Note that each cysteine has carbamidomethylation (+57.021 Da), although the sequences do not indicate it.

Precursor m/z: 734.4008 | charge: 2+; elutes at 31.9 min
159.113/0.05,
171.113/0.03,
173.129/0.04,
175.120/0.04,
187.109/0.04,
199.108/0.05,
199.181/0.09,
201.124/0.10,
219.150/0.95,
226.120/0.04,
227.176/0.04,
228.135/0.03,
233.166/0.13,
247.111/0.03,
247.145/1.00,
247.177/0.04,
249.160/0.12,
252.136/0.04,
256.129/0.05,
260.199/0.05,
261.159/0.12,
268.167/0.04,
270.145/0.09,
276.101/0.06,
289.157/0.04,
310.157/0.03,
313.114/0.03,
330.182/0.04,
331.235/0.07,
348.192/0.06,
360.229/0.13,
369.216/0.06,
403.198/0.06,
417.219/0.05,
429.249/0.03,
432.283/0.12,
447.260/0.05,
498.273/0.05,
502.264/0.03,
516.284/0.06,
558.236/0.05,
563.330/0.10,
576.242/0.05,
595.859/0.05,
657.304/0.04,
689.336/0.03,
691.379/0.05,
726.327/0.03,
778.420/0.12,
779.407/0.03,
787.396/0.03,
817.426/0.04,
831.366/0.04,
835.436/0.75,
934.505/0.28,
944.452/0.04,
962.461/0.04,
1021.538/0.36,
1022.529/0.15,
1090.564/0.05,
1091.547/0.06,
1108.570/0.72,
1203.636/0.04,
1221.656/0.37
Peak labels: 247.145 [b2]; 219.150 [a2]; 835.436 [y8]; 1108.570 [y11]; 1221.656 [y12]; 1021.538 [y10]; 934.505 [y9]; 360.229 [b3]; 233.166 [FL-CO internal]; 261.159 [FL internal]; 778.420 [y7]; 432.283 [y4]; 201.124 [LS internal]; 331.235 [y3]; 348.192 [FLS internal]; 516.284 [b5-H2O]; 1091.547 [y11-NH3]; 691.379 [y6]; 447.260 [b4]; 260.199 [y2]; 159.113 [SV-CO internal]; 417.219 [MTAI internal]; 1090.564 [y11-H2O]; 1203.636 [y12-H2O]; 173.129 [LS-CO internal]; 330.182 [FLS-H2O internal]; 817.426 [y8-H2O]; 187.109 [SV internal]; 429.249 [b4-H2O]; 502.264 [y10-H2O 2+]
Candidate: VFLSSVGSQMTAIK (very strong)
PTMs: none
Precursor mass error: +4.6 ppm
Bonds covered: 10 of 13
Neutral mass: 1466.787 Da
Order taken from the database: V1-F2, Q9-M10, I13-K14

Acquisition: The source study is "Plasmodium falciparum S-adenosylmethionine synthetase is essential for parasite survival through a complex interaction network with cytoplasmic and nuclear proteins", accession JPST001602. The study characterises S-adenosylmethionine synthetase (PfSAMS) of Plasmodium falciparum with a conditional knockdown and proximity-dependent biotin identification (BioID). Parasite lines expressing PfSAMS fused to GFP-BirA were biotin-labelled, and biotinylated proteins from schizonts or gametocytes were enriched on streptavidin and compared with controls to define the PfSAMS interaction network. Proteolytic enzyme: trypsin. The fragments were produced by HCD.